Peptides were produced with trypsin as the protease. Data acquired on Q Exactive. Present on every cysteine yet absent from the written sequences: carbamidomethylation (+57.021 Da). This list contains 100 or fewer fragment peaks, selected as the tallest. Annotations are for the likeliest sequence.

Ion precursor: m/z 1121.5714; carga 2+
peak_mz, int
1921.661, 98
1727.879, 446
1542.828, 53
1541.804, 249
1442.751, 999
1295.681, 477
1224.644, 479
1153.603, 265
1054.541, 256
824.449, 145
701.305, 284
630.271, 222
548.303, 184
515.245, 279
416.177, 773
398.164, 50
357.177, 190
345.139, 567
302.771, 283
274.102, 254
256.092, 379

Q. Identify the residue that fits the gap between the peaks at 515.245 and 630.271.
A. Observed difference: 115.026. Matching residue: aspartate (D). Residue mass: 115.027.

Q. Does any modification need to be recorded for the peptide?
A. The answer is no.

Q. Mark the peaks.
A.
mz,ion
548.303,y5
824.449,y7
1054.541,y9
1153.603,y10
1224.644,y11
1295.681,y12
1442.751,y13
1541.804,y14
1727.879,y16
274.102,b3
345.139,b4
416.177,b5
515.245,b6
630.271,b7
701.305,b8
256.092,b3-H2O
398.164,b5-H2O
357.177,int AAVD

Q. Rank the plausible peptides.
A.
1. DSAAAVDAVFAAVTEYLSKGEK | confident

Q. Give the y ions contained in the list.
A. y5, y7, y9, y10, y11, y12, y13, y14 and y16.

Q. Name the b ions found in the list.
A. b3, b4, b5, b6, b7 and b8.

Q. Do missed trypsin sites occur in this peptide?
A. The sequence shows 1: after K19.

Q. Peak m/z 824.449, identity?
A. m/z 824.449 is y7: the last 7 residues (YLSKGEK), charge 1+.